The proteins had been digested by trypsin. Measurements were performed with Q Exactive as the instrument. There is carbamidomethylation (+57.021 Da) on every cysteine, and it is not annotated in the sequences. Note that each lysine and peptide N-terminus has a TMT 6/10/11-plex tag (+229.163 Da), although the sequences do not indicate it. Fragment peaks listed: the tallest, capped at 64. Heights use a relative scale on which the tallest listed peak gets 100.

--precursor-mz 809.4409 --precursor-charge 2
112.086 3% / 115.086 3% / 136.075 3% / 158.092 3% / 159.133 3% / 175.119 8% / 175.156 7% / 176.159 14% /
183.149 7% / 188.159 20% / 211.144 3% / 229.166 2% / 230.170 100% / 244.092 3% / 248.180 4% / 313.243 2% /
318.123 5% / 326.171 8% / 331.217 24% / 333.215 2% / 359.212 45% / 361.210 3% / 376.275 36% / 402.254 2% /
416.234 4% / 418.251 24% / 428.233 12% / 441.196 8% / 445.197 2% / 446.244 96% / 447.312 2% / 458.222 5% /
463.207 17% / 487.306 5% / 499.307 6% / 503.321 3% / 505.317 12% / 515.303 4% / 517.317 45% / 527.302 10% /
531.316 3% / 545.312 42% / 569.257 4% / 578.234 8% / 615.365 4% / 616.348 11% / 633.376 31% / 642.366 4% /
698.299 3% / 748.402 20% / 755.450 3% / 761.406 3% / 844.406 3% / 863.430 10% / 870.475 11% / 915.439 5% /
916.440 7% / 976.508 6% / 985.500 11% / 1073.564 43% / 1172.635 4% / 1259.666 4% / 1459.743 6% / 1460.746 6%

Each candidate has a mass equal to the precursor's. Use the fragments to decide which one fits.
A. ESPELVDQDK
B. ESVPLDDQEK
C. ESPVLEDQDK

B, peptide ESVPLDDQEK. In terms of matched b and y ions, the counts are 5 for A, 16 for B and 9 for C.

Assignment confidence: firm
Matched peaks: 230.170 cleaved tag, 446.244 b2, 359.212 b1, 517.317 a3, 1073.564 y7, 545.312 b3, 376.275 y1, 633.376 y3, 418.251 a2, 331.217 a1, 748.402 y4, 428.233 b2-H2O, 505.317 y2, 870.475 b6, 616.348 y3-NH3, 985.500 b7, 863.430 y5, 527.302 b3-H2O, 441.196 int(PLDD), 326.171 int(PLD), 183.149 int(PL-CO), 976.508 y6, 487.306 y2-H2O, 1259.666 y9, 569.257 int(PLDDQ), 642.366 b4, 615.365 y3-H2O, 1172.635 y8, 211.144 int(PL), 698.299 int(PLDDQE), 755.450 b5, 244.092 int(DQ)